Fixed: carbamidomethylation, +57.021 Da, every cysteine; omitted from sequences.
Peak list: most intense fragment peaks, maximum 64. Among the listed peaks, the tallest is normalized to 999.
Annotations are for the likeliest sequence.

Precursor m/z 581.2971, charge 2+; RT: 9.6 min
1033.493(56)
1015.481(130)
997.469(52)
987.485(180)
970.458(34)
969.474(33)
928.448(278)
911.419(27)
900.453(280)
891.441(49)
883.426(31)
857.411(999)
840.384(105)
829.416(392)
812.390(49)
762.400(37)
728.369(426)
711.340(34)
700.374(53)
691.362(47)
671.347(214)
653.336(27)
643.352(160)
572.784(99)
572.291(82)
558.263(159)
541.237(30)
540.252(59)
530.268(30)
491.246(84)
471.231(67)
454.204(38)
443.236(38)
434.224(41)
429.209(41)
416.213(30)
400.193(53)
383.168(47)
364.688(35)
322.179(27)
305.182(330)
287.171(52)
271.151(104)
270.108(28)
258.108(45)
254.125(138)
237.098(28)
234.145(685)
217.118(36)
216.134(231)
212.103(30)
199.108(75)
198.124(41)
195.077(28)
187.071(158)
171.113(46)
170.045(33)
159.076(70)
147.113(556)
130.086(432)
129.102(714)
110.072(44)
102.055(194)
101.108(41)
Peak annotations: {"y1": 147.113, "y2": 234.145, "y3": 305.182, "y4": 434.224, "y5": 491.246, "y7": 691.362, "y8": 762.400, "y9": 891.441, "b2": 271.151, "b3": 400.193, "b4": 471.231, "b5": 558.263, "b6": 671.347, "b7": 728.369, "b7++": 364.688, "b8": 857.411, "b8++": 429.209, "b9": 928.448, "b10": 1015.481, "y1-H2O": 129.102, "y1-NH3": 130.086, "y2-H2O": 216.134, "y2-NH3": 217.118, "y3-H2O": 287.171, "y4-H2O": 416.213, "b2-NH3": 254.125, "b3-NH3": 383.168, "b4-NH3": 454.204, "b5-H2O": 540.252, "b5-NH3": 541.237, "b6-H2O": 653.336, "b7-NH3": 711.340, "b8-NH3": 840.384, "b9-NH3": 911.419, "b10-H2O": 997.469, "a4": 443.236, "a5": 530.268, "a6": 643.352, "a7": 700.374, "a8": 829.416, "a9": 900.453, "a10": 987.485, "p-H2O++": 572.291, "p-NH3++": 572.784, "int. AS": 159.076, "int. LG": 171.113, "int. GE": 187.071, "int. GEA": 258.108, "imm(K)": 101.108, "imm(E)": 102.055}
Candidate sequences:
1) NREASLGEASK	0.99
Elemental formula: C46H80N16O19; Precursor mass error: +0.9 ppm; Backbone bonds with an ion: 9 of 10; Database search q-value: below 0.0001; Neutral mass: 1160.580 Da

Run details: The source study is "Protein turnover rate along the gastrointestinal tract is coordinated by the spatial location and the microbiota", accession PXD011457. The analysed material came from Mus musculus. Peptides were generated by digestion with trypsin. These are HCD spectra.